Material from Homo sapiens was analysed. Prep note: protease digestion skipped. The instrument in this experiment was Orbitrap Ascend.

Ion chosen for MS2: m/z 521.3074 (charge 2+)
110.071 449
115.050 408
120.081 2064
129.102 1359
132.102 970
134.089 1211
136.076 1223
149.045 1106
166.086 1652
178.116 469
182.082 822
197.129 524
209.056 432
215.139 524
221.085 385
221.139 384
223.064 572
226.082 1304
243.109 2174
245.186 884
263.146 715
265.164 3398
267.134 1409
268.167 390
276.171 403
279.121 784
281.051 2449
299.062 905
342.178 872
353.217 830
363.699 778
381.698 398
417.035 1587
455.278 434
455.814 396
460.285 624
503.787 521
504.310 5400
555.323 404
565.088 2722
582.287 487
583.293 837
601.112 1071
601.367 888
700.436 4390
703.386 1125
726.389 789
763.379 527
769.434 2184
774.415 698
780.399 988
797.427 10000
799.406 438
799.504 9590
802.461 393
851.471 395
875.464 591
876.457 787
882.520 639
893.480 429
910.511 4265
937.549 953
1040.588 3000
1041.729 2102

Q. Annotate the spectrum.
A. y1 132.102, b2-NH3 226.082, b2 243.109, y2 245.186, b3 342.178, b6++ 363.699, y8-H2O++ 455.278, y5 601.367, y6 700.436, b6 726.389, a7 769.434, b7-NH3 780.399, b7 797.427, y7 799.504, a8 882.520, b8-NH3 893.480, b8 910.511

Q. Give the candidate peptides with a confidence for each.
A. NQVVREAIL
Match confidence: 0.99

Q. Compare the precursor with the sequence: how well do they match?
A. Using the theoretical m/z of 521.3062, one obtains an error of +2.3 ppm.

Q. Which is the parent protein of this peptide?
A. Long-chain-fatty-acid--CoA ligase 5 (ACSL5, Q9ULC5), residues 612 to 620.